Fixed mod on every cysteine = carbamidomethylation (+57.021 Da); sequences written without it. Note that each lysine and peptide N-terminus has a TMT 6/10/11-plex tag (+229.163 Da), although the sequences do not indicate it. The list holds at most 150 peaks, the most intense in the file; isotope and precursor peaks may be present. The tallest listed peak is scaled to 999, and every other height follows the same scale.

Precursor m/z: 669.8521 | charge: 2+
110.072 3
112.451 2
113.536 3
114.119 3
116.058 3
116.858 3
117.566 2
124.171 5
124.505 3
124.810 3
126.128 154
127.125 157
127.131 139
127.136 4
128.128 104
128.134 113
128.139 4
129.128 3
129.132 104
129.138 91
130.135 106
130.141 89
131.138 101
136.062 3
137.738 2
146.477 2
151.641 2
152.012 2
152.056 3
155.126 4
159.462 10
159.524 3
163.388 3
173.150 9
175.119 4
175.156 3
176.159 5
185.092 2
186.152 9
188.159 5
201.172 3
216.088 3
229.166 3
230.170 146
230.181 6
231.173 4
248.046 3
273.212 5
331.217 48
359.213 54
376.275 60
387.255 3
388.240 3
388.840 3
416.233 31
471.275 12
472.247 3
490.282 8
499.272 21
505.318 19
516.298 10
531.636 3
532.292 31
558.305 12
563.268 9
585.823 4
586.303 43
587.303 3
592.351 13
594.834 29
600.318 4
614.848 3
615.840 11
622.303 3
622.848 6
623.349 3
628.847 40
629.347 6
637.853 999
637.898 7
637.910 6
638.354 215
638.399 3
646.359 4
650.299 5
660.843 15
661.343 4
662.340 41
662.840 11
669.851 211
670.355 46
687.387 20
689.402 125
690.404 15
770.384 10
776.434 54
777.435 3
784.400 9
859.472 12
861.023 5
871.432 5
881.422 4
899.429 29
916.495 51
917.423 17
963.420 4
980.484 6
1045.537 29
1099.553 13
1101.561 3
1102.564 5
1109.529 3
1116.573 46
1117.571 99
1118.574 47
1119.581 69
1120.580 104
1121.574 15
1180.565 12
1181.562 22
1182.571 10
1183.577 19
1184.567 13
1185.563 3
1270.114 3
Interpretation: EGM[+15.9949]SPSEK (99%)
Elemental formula: C50[13C]8H97N11[15N]2O20S
Calculated mass: 1337.6903 Da
Precursor mass error: -0.5 ppm
Bond coverage: 7 of 7
Taxon: Rattus norvegicus
Peaks accounted for: 126.128 reporter ion | 127.125 reporter ion | 127.131 reporter ion | 127.136 reporter ion | 128.128 reporter ion | 128.134 reporter ion | 128.139 reporter ion | 129.128 reporter ion | 129.132 reporter ion | 129.138 reporter ion | 130.135 reporter ion | 130.141 reporter ion | 131.138 reporter ion | 230.170 intact tag | 231.173 intact tag M+1 | 331.217 a1 | 359.213 b1 | 376.275 y1 | 388.240 a2 | 416.233 b2 | 499.272 b3-CH4SO | 505.318 y2 | 563.268 b3 | 586.303 b4-CH4SO | 587.303 b4-CH4SO M+1 | 592.351 y3 | 622.303 a4 | 637.853 precursor-CH4SO^2 | 638.354 precursor-CH4SO^2 M+1 | 650.299 b4 | 660.843 precursor-H2O^2 | 661.343 precursor-H2O^2 M+1 | 669.851 precursor^2 | 670.355 precursor^2 M+1 | 689.402 y4 | 690.404 y4 M+1 | 770.384 b6-CH4SO | 776.434 y5 | 777.435 y5 M+1 | 859.472 y6-CH4SO | 899.429 b7-CH4SO | 916.495 y7-CH4SO | 963.420 b7 | 980.484 y7

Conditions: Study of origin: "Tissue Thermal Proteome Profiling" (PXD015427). The analysed material came from Rattus norvegicus. The digestion used trypsin. Run on Q Exactive, fragmented with HCD.